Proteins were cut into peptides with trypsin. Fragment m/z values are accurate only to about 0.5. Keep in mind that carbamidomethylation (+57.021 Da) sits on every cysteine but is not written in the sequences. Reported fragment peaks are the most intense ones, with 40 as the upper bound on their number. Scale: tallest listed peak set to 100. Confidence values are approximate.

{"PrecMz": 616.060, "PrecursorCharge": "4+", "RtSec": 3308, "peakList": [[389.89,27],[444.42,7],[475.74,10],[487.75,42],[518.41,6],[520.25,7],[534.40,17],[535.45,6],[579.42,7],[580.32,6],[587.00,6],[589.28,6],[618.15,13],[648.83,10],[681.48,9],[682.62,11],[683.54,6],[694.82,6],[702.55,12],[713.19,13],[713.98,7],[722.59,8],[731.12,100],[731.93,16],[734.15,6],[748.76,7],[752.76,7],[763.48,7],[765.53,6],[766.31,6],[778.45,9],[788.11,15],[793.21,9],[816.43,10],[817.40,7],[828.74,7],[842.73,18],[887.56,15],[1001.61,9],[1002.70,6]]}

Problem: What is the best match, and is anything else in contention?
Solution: [-17.0265]-QVIGHLANANPEYRHPFMIDR
Certainty: high

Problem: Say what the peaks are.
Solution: y6++ 389.89, b9++ 444.42, y11+++ 487.75, b5 518.41, y4 534.40, y4 isotope 535.45, y9++ 618.15, y16+++ 648.83, y5 681.48, y10++ 682.62, b7 702.55, y11++ 731.12, y6 778.45, y12++ 788.11, b8 816.43, b15++ 842.73, b9 887.56, b10 1001.61, b10 isotope 1002.70

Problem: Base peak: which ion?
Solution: m/z 731.12 corresponds to y11++, i.e. the last 11 residues (PEYRHPFMIDR), charge 2+.

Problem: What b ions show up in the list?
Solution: b5, b7, b8, b9, b10 and b15.

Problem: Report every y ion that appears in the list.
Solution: y4, y5, y6, y9, y10, y11, y12 and y16.

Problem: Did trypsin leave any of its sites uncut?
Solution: Missed cleavages: 1; C-terminal to R14.